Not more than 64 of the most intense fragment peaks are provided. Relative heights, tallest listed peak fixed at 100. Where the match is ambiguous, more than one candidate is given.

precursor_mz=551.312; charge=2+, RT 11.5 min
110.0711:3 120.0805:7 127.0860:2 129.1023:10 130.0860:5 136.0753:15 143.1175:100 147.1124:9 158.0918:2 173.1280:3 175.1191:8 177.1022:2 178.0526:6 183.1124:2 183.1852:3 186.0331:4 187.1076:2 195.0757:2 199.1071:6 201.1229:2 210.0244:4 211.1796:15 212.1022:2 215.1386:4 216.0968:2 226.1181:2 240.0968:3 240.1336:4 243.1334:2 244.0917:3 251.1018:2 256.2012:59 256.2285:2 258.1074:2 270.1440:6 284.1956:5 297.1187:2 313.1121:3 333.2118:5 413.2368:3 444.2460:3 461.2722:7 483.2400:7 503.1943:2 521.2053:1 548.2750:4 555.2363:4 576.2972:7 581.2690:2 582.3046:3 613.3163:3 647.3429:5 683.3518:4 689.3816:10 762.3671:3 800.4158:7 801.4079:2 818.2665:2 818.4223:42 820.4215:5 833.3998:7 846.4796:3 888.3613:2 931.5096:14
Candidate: [Carbamidomethyl]-LIEIDQSVK (confidence 0.85)
PTMs: carbamidomethylation on the N-terminus
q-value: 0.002
Protein match: Protein transport protein Sec61 subunit alpha (sec61a, Q54XK2)
Fragment annotation: a1 (143.1175), a2 (256.2012), y7 (818.4223), y8 (931.5096), y1-H2O (129.1023), y6 (689.3816), y1 (147.1124), y7-H2O (800.4158), y5 (576.2972), y4 (461.2722), b2 (284.1956), y1-NH3 (130.0860), y3 (333.2118), IE-CO internal (215.1386), DQ internal (244.0917), b3 (413.2368), y4-NH3 (444.2460), SV internal (187.1076), QS internal (216.0968), IE internal (243.1334)

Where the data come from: Species in the dataset: Dictyostelium discoideum and Salmonella enterica subsp. enterica serovar Typhimurium str. 14028S. The sample: fraction: gel slice 1. Enzyme: trypsin. How were the spectra acquired? On Q Exactive, using HCD.